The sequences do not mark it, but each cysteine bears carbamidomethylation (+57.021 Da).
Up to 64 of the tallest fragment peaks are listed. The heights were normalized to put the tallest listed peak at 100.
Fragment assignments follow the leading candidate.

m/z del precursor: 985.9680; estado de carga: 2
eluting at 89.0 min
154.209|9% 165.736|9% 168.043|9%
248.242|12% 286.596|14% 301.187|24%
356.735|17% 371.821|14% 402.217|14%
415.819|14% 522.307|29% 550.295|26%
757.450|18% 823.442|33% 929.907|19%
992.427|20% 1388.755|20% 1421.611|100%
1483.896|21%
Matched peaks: 1421.611: y13, 522.307: a5, 550.295: b5, 301.187: y3
Sequence: ILGEHPGDGEFQFNEGPK [tentative, 60%]

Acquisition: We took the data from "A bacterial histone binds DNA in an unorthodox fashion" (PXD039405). Experimental condition: organism: Bdellovibrio bacteriovorus; material: cells; extract: whole cell extract; method: Q Exactive, HCD, 120 min gradient. Enzyme used for proteolysis: trypsin. The technique used to fragment the peptides was HCD.